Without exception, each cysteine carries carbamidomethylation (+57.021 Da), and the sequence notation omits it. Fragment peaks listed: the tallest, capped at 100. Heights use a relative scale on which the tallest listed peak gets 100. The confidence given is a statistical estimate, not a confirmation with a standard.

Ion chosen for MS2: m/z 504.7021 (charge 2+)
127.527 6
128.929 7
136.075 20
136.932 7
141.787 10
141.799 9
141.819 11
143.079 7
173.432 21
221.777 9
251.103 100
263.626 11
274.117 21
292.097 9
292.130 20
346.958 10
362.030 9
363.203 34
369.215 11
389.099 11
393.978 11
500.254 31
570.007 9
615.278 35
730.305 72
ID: DYDDMSPR[Label:13C(6)15N(4)] - almost certain, 99%
Modified residues: a heavy SILAC label on R8; Formula: C34[13C]6H59N7[15N]4O17S; Monoisotopic mass: 1007.3894 Da; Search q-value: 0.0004; Source protein: Heterogeneous nuclear ribonucleoprotein K (HNRNPK, P61978); Residues: 279-286; Precursor neutral mass: 1007.390 Da; Residues the ladder does not order: D1-Y2, S6-R8
Annotated peaks:
imm Y 136.075
a2 251.103
y3 369.215
y4 500.254
y5 615.278
y6 730.305

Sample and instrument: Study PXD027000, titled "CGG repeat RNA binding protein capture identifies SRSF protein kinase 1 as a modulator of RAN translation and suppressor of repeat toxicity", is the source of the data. Sample source (organism): Homo sapiens. Proteolytic enzyme: trypsin. MS/MS on Orbitrap Fusion, fragmentation by HCD.